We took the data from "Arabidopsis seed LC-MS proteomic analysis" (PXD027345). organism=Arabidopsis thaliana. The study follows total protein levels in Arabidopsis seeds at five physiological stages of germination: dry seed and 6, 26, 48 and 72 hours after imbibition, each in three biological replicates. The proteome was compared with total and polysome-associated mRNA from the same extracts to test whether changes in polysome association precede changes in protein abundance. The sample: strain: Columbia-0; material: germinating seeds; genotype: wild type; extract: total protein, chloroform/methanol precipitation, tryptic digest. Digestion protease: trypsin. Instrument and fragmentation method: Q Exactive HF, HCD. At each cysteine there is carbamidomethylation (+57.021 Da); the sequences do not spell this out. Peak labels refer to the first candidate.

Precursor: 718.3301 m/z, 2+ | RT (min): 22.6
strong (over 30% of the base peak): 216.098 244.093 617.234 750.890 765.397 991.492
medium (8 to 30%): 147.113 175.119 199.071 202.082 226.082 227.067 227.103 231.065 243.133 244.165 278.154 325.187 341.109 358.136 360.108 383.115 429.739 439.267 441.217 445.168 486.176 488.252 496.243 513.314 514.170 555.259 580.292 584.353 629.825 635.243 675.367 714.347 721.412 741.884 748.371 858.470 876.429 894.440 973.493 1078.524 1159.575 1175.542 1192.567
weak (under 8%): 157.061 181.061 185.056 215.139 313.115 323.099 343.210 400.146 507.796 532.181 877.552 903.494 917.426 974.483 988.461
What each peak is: 147.11 [y1 +K] | 278.15 [y2 +M] | 441.22 [y3 +Y] | 555.26 [y4 +N] | 765.40 [y6 +PI] | 894.44 [y7 +E] | 991.49 [y8 +P] | 1078.52 [y9 +S] | 1192.57 [y10 +N] | 244.09 [b2 +NE] | 358.14 [b3 +N] | 445.17 [b4 +S] | 748.37 [y6-NH3] | 876.43 [y7-H2O] | 1175.54 [y10-NH3] | 226.08 [b2-H2O] | 227.07 [b2-NH3] | 341.11 [b3-NH3] | 216.10 [a2] | 202.08 [int(NS)] | 227.10 [int(PE)] | 325.19 [int(PIN)] | 488.25 [int(PINY)] | 714.35 [int(PEPINY)]
Candidates: {"NENSPEPINYMK": "99%"}
Mods: none | Share of listed intensity explained: 51% | Cleavages seen: 9 of 11 | Precursor neutral mass: 1434.646 Da | Residues whose order the peaks leave open: N1-E2, P7-I8